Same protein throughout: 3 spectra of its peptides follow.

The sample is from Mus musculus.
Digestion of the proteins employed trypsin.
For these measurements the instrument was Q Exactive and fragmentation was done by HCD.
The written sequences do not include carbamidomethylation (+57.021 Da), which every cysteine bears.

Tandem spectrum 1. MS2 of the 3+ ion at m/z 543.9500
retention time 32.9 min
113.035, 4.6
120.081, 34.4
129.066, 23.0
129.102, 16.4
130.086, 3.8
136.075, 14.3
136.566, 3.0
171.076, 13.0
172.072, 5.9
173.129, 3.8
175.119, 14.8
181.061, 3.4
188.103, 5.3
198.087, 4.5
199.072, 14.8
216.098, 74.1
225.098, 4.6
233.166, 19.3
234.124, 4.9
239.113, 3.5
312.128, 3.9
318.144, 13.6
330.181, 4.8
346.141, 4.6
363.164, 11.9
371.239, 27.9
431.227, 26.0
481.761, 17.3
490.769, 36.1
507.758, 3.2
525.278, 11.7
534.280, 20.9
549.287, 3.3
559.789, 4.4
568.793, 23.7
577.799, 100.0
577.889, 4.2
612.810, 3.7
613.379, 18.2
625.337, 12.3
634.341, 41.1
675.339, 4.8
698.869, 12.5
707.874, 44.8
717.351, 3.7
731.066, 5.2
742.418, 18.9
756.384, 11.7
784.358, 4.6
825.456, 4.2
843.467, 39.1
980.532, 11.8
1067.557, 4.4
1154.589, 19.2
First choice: TNFISSHTEK(gg)PVR - 99%
Labelled peaks:
120.081 Imm-F
175.119 y1
188.103 a2
198.087 b2-H2O
199.072 b2-NH3
216.098 b2
225.098 int(SH)
239.113 int(HT)
312.128 int(SSH)
346.141 b3-NH3
363.164 b3
371.239 y3
481.761 y7-H2O^2
490.769 y7^2
525.278 y8-H2O^2
534.280 y8^2
568.793 y9-H2O^2
577.799 y9^2
613.379 y4
625.337 y10-H2O^2
634.341 y10^2
698.869 y11-H2O^2
707.874 y11^2
742.418 y5
756.384 y12-NH3^2
825.456 y6-H2O
843.467 y6
980.532 y7
1067.557 y8
1154.589 y9

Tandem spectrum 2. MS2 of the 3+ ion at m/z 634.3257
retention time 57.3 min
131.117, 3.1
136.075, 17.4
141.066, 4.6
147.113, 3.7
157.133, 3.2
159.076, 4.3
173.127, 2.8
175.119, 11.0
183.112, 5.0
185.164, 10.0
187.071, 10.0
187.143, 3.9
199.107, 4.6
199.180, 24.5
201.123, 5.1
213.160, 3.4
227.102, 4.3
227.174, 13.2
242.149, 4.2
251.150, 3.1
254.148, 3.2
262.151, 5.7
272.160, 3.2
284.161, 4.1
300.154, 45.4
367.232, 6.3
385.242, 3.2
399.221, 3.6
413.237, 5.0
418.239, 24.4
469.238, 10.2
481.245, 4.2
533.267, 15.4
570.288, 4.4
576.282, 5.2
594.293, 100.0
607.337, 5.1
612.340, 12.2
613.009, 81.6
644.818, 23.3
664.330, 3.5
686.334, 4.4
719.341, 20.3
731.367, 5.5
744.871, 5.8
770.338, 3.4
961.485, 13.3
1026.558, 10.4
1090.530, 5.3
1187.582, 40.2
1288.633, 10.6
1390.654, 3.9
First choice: ADLIVTTPEK(gg)WDGVSR - 90%
Labelled peaks:
159.076 a2
173.127 int(VT-CO)
175.119 y1
183.112 int(VT-H2O)
185.164 int(IV-CO)
187.071 b2
199.107 int(TP)
199.180 int(LI-CO)
201.123 int(VT)
213.160 int(IV)
227.102 int(PE)
227.174 int(LI)
262.151 y2
272.160 a3
300.154 b3
385.242 a4
399.221 int(VTTP)
413.237 b4
418.239 y4
469.238 int(PEK(gg))
481.245 y7^2
533.267 y5
570.288 int(TPEK(gg))
594.293 y9^2
644.818 y10^2
686.334 y11-H2O^2
719.341 y6
744.871 y12^2
961.485 y7
1090.530 y8
1187.582 y9
1288.633 y10

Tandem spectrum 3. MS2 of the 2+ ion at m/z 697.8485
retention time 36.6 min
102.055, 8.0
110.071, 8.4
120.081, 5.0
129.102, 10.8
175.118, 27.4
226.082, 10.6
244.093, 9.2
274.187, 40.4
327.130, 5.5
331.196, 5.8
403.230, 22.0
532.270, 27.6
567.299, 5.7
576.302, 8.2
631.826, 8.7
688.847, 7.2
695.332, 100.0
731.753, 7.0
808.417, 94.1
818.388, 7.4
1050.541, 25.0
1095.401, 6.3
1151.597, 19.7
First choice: ENTK(gg)LYEEVR - 99%
Labelled peaks:
102.055 a1
175.118 y1
226.082 b2-H2O
244.093 b2
274.187 y2
327.130 b3-H2O
403.230 y3
532.270 y4
567.299 y8-H2O^2
576.302 y8^2
688.847 p-H2O^2
695.332 y5
808.417 y6
1050.541 y7
1151.597 y8

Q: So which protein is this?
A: Activating signal cointegrator 1 complex subunit 3 (Ascc3, E9PZJ8).